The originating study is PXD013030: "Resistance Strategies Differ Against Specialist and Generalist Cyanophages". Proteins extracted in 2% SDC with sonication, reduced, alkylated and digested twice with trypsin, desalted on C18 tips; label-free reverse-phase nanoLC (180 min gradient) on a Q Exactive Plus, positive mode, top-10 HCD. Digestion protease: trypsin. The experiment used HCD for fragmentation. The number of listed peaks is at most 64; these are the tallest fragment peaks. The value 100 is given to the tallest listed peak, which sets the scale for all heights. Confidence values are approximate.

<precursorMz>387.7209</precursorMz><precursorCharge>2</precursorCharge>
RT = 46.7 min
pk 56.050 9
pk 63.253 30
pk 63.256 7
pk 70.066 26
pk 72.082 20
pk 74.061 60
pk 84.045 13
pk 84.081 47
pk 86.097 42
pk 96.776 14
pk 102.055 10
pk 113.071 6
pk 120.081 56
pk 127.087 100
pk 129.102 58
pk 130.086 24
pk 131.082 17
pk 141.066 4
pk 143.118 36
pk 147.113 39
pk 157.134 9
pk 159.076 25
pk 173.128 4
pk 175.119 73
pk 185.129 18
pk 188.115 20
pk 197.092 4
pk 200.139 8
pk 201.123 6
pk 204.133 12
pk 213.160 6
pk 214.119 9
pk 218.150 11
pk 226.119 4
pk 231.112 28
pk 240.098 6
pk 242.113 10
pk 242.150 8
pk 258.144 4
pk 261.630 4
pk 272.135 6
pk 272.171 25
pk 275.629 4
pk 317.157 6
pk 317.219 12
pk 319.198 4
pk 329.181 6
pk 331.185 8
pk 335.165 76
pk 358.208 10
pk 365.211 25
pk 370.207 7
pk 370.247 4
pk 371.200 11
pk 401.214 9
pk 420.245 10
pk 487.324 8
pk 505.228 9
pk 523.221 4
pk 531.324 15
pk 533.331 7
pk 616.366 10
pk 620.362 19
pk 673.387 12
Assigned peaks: y1 +K = 147.113, y3 +AV = 317.219, y5 +AV = 487.324, y6 +E = 616.366, y7 +G = 673.387, b2 +TG = 159.076, y1-H2O = 129.102, y1-NH3 = 130.086, b2-H2O = 141.066, a1 = 74.061, a2 = 131.082, V immonium = 72.082, E-H2O immonium = 84.045, K-NH3 immonium = 84.081, E immonium = 102.055
Possible identities:
* TGEAVAVK (0.90)
* TGEAVVAK (0.05)
The order of two neighbouring residues is in doubt.
Calculated monoisotopic mass: 773.4283 Da
Precursor error: -1.4 ppm
Bonds covered: 5 of 7
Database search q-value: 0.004
Order not fixed by the main ion series: A4-V5, A6-V7